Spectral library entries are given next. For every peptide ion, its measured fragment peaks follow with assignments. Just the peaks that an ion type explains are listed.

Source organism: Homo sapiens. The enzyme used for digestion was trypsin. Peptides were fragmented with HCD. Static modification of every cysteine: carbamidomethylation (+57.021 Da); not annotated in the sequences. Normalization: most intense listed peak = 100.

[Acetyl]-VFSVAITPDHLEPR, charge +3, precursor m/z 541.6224
102.055, 9 = imm E
110.071, 10 = imm H
114.091, 100 = a1
120.081, 48 = imm F
157.134, 53 = AI-CO internal
159.113, 29 = SV-CO internal
171.112, 9 = VA internal
175.119, 15 = y1
185.129, 60 = AI internal
187.108, 25 = SV internal
187.145, 8 = IT-CO internal
207.112, 14 = FS-CO internal
215.138, 14 = IT internal
235.108, 21 = FS internal
258.146, 42 = SVA internal
261.160, 70 = a2
268.165, 7 = AIT-H2O internal
272.172, 38 = y2
286.177, 10 = AIT internal
289.156, 25 = b2
358.175, 23 = b3-H2O
371.229, 9 = SVAI internal
376.187, 21 = b3
423.220, 9 = y7-H2O^2+
432.222, 49 = y7^2+
482.747, 28 = y8^2+
514.298, 7 = y4
574.804, 18 = y10^2+
624.347, 17 = y11^2+
651.358, 34 = y5
667.862, 14 = y12^2+
766.392, 11 = y6
863.438, 98 = y7
964.487, 67 = y8
1077.567, 17 = y9
1148.600, 27 = y10
Estimated probability: 99%

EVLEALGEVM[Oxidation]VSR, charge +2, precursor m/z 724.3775
102.055, 9 = a1
171.112, 3 = LG internal
175.119, 11 = y1
185.129, 2 = AL internal
201.087, 8 = EA internal
201.123, 56 = a2
211.107, 10 = b2-H2O
213.159, 6 = VL internal
215.139, 11 = LE-CO internal
229.118, 52 = b2
243.133, 50 = LE internal
262.150, 13 = y2
300.154, 6 = LGE internal
314.170, 41 = LEA internal
324.191, 25 = b3-H2O
342.201, 18 = b3
361.218, 7 = y3
413.240, 8 = VLEA internal
444.256, 2 = y4-CH4SO
453.232, 18 = b4-H2O
471.245, 11 = b4
508.255, 7 = y4
524.269, 11 = b5-H2O
542.282, 13 = b5
607.323, 17 = y5
672.361, 6 = y6-CH4SO
729.387, 56 = y7-CH4SO
736.366, 14 = y6
793.385, 100 = y7
842.471, 25 = y8-CH4SO
906.468, 39 = y8
913.511, 22 = y9-CH4SO
977.503, 36 = y9
1042.553, 17 = y10-CH4SO
1106.556, 21 = y10
1155.628, 6 = y11-CH4SO
1219.631, 11 = y11
Estimated probability: 99%